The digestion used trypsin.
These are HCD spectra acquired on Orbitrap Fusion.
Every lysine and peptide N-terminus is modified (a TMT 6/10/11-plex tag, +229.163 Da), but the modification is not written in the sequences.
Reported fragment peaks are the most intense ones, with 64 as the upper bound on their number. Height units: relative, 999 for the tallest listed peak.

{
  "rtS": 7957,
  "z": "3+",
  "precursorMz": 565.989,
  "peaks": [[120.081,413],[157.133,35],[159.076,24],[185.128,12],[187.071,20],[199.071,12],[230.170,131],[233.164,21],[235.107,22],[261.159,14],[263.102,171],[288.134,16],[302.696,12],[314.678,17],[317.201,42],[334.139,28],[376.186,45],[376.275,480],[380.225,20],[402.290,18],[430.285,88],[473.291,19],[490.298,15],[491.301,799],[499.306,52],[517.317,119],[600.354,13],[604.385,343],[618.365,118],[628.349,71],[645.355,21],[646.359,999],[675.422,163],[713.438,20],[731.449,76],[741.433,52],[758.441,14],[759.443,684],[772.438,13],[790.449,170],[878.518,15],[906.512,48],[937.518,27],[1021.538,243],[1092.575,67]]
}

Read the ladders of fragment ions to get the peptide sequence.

For the precursor at m/z 565.989 in charge state 3+, the neutral mass is 1694.945 Da.

Reading from the C-terminal end, the y series starts at water plus a proton (19.018):
y1 376.275: +357.257 = K(+229.16)
y2 491.301: +115.026 = D
y3 604.385: +113.084 = L/I
y4 675.422: +71.037 = A
y5 790.449: +115.027 = D
y6 937.518: +147.069 = F
Difference between MH+ and the last y ion: 758.43 = a stretch of undetermined residues

From a start of one proton (1.007), the b ions read from the N-terminal end:
b1 317.201: +316.194 = S with the terminal +229.16
b2 430.285: +113.084 = L/I
b3 517.317: +87.032 = S
b4 646.359: +129.042 = E
b5 759.443: +113.084 = L/I
b6 906.512: +147.069 = F
b7 1021.538: +115.026 = D
b8 1092.575: +71.037 = A
The last b ion falls 585.37 short of MH+ minus water, which corresponds to a stretch of undetermined residues

Match = SLSELFDALDK, mass (calc.) = 1694.950 Da. The ladders do not distinguish L from I.

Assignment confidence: 0.99
Peak labels: 646.359 b4+, 491.301 y2+, 759.443 b5+, 376.275 y1+, 120.081 F immonium, 604.385 y3+, 1021.538 b7+, 263.102 FD internal, 790.449 y5+, 675.422 y4+, 230.170 intact tag, 517.317 b3+, 618.365 a4+, 430.285 b2+, 731.449 a5+, 628.349 b4-H2O+, 1092.575 b8+, 499.306 b3-H2O+, 741.433 b5-H2O+, 906.512 b6+, 376.186 LFD internal, 317.201 b1+, 157.133 AL-CO internal, 334.139 FDA internal, 937.518 y6+, 159.076 DA-CO internal, 235.107 FD-CO internal, 233.164 LF-CO internal, 187.071 DA internal, 473.291 y2-H2O+, 402.290 a2+, 878.518 a6+, 261.159 LF internal, 772.438 y5-H2O+, 302.696 y3++, 185.128 AL internal